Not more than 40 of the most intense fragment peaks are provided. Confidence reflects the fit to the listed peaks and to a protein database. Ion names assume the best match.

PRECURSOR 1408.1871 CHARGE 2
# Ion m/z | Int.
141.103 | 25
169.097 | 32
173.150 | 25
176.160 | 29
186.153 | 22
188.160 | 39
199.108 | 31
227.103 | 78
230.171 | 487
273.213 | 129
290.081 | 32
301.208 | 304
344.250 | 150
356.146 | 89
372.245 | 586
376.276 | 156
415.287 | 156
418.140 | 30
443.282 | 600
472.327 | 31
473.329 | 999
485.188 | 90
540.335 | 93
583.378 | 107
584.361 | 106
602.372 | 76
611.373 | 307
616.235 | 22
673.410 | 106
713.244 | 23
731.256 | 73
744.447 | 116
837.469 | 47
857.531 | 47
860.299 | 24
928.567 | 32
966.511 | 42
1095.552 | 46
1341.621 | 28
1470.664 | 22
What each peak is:
| m/z | ion |
|---|---|
| 376.28 | y_1 +K[TMT6plex] |
| 473.33 | y_2 +P |
| 602.37 | y_3 +E |
| 673.41 | y_4 +A |
| 744.45 | y_5 +A |
| 857.53 | y_6 +L |
| 928.57 | y_7 +A |
| 301.21 | b_1 +[TMT6plex]-A |
| 372.25 | b_2 +A |
| 443.28 | b_3 +A |
| 540.34 | b_4 +P |
| 611.37 | b_5 +A |
| 837.47 | b_7 +PE |
| 966.51 | b_8 +E |
| 1095.55 | b_9 +E |
| 1341.62 | b_11 +MD |
| 1470.66 | b_12 +E |
| 584.36 | y_3-H2O |
| 273.21 | a_1 |
| 344.25 | a_2 |
| 415.29 | a_3 |
| 583.38 | a_5 |
| 141.10 | int. AP-CO |
| 169.10 | int. AP |
| 199.11 | int. PE-CO |
| 227.10 | int. PE |
| 290.08 | int. EC[Carbamidomethyl] |
| 356.15 | int. PEE |
| 418.14 | int. C[Carbamidomethyl]EQ |
| 485.19 | int. PEEE |
| 731.26 | int. PEEEMD |
| 230.17 | intact tag |
Leading candidate: [TMT6plex]-AAAPAPEEEMDEC[Carbamidomethyl]EQALAAEPK[TMT6plex]
Probability correct: 99%
Close rivals: none in contention
Chemical formula: C113[13C]8H193N27[15N]2O43S2; Monoisotopic mass: 2814.3458 Da; Intensity explained: 96%; Protein: Elongation factor 1-gamma (Eef1g, Q9D8N0); Taxon: Mus musculus

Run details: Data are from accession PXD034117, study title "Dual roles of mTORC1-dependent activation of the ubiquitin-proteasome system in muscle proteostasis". The sample was prepared from Mus musculus. The sample: material: skeletal muscle. Enzyme: trypsin. Measurements were performed with Q Exactive HF as the instrument.